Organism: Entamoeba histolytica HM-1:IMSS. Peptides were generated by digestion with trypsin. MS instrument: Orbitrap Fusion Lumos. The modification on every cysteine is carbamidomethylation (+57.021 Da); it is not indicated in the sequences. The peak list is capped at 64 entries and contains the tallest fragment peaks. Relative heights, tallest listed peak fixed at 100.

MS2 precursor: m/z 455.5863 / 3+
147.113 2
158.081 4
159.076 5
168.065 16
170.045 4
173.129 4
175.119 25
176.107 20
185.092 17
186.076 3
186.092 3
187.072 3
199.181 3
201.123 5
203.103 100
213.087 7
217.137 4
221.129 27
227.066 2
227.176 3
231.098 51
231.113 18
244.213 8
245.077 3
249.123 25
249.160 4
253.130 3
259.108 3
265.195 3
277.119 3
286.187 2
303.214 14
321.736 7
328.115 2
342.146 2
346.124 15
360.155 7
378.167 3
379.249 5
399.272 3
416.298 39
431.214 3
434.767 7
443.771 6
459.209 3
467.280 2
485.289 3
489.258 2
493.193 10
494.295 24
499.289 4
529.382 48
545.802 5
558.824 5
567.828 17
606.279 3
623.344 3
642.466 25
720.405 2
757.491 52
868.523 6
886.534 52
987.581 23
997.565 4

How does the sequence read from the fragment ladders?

The precursor sits at m/z 455.5863 with charge 3+, so the neutral mass is 1363.737 Da.

With water plus a proton (19.018) as the starting point, the y ladder from the C-terminus reads:
y1 175.119: +156.101 = R
y2 303.214: +128.095 = K
y3 416.298: +113.084 = L/I
y4 529.382: +113.084 = L/I
y5 642.466: +113.084 = L/I
y6 757.491: +115.025 = D
y7 886.534: +129.043 = E
y8 987.581: +101.047 = T
The last y ion falls 377.16 short of MH+, which corresponds to an open gap

Reading the b ions from the N-terminus, with a proton (1.007) as the start:
b2 231.098: +230.091 = a gap, perhaps E + T, or M + V
b3 378.167: +147.069 = F

What the steps support is {230.091}FTEDLLLKR; they leave the rest open. I and L are not distinguished.

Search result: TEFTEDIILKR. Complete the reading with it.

TE weighs 230.090, for the gap of 230.091.
Calculated mass 1363.735 Da; observed 1363.737 Da.

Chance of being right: 0.99
Peak labels: 175.119 [y1+]; 199.181 [II-CO internal]; 203.103 [a2+]; 213.087 [b2-H2O+]; 221.129 [FT-CO internal]; 227.066 [ED-H2O internal]; 227.176 [II internal]; 231.098 [b2+]; 231.113 [FT-H2O internal]; 245.077 [ED internal]; 249.123 [FT internal]; 259.108 [EF-H2O internal]; 265.195 [y4++]; 277.119 [EF internal]; 286.187 [y2-NH3+]; 303.214 [y2+]; 321.736 [y5++]; 328.115 [TED-H2O internal]; 346.124 [TED internal]; 360.155 [b3-H2O+]; 378.167 [b3+]; 379.249 [y6++]; 399.272 [y3-NH3+]; 416.298 [y3+]; 434.767 [y7-H2O++]; 443.771 [y7++]; 459.209 [TEDI internal]; 485.289 [y8-H2O++]; 493.193 [FTED internal]; 494.295 [y8++]; 529.382 [y4+]; 558.824 [y9-H2O++]; 567.828 [y9++]; 623.344 [y10-H2O++]; 642.466 [y5+]; 757.491 [y6+]; 868.523 [y7-H2O+]; 886.534 [y7+]; 987.581 [y8+]